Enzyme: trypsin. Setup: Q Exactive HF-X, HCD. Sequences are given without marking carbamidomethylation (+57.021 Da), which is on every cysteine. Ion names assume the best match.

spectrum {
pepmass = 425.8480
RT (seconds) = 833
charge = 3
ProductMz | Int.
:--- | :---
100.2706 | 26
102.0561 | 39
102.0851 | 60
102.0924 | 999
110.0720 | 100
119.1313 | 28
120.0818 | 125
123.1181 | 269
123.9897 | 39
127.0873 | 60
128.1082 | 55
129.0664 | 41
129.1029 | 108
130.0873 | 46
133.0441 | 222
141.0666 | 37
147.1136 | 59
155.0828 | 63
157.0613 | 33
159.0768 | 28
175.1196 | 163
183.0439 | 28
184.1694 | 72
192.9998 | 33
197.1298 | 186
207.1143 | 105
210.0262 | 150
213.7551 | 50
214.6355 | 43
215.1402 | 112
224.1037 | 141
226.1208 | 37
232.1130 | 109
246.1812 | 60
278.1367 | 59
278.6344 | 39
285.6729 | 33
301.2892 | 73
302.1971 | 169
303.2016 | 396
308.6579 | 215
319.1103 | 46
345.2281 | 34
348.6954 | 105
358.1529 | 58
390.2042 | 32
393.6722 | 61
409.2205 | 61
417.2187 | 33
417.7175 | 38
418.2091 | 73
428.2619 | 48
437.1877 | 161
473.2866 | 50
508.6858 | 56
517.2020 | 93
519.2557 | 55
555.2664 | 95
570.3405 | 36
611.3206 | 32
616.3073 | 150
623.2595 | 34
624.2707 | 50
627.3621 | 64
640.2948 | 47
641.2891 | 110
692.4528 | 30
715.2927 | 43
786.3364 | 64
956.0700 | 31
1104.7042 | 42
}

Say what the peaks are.
y1 +R at 175.1196; y3 +NE at 418.2091; y4 +H at 555.2664; y4++ at 278.1367; y5 +C at 715.2927; y5++ at 358.1529; y6 +A at 786.3364; y6++ at 393.6722; y7++ +S at 437.1877; y8++ +C at 517.2020; y8-NH3++ at 508.6858; a1 at 102.0561; a2 at 215.1402; imm H at 110.0720; imm C(cam) at 133.0441; y4++ M+1 at 278.6344

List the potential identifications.
ELCSACHNER
Estimated probability: 99%

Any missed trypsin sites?
Missed cleavages: none.

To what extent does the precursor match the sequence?
m/z calculated: 425.8450. Resulting error: +7.0 ppm.